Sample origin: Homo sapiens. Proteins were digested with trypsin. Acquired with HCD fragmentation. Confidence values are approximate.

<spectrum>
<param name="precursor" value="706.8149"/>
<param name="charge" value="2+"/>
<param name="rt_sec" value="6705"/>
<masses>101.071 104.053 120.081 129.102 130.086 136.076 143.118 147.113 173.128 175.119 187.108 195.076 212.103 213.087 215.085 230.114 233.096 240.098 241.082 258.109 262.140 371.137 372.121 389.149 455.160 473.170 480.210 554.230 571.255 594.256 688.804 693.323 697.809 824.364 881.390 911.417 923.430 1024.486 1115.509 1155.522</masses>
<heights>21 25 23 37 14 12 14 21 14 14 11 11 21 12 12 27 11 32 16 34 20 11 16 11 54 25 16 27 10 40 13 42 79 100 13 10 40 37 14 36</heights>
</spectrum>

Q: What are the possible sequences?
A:
#1 QEMTVMVNSMDK - very strong

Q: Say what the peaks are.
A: [(101.071, "a1"), (104.053, "imm M"), (129.102, "y1-H2O"), (130.086, "y1-NH3"), (147.113, "y1"), (215.085, "internal MT-H2O"), (230.114, "a2"), (233.096, "internal MT"), (240.098, "b2-H2O"), (241.082, "b2-NH3"), (258.109, "b2"), (262.140, "y2"), (371.137, "b3-H2O"), (372.121, "b3-NH3"), (389.149, "b3"), (473.170, "b4-NH3"), (480.210, "y4"), (571.255, "b5-H2O"), (594.256, "y5"), (693.323, "y6"), (697.809, "prec-H2O(2+)"), (824.364, "y7"), (923.430, "y8"), (1024.486, "y9"), (1155.522, "y10")]

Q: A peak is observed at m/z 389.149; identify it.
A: That peak, m/z 389.149, is b3: the first 3 residues (QEM), charge 1+.

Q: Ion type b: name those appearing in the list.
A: b2 and b3.

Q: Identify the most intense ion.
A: Peak m/z 824.364 -> y7: the last 7 residues (MVNSMDK), charge 1+.